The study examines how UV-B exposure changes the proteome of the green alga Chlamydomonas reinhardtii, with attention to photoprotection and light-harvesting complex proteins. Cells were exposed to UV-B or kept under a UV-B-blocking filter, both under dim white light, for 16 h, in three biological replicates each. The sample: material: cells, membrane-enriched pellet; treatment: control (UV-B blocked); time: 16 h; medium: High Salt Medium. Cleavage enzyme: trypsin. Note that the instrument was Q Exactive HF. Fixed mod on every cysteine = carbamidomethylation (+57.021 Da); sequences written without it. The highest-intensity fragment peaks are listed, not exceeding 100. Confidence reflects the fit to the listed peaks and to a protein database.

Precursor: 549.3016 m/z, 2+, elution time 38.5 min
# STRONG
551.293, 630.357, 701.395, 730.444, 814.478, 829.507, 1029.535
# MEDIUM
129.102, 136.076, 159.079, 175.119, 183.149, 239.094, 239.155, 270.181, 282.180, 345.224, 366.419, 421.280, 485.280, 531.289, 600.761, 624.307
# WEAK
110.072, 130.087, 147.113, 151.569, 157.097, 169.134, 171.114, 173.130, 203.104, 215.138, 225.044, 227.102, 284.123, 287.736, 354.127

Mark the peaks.
  175.119 y1 +R
  345.224 y3 +LG
  531.289 y5 +AD
  630.357 y6 +V
  701.395 y7 +A
  814.478 y8 +L
  284.123 b3 +ADP
  159.079 a2
  171.114 internal AV
  282.180 internal PLA

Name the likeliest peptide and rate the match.
ADPLAVADLGR - 99%

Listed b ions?
b3.

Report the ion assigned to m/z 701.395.
m/z 701.395 is identified as y7, representing the last 7 residues (AVADLGR), charge 1+.

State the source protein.
Bms1-type G domain-containing protein (CHLRE_16g673700v5, A0A2K3CVJ5), residues 158 to 168.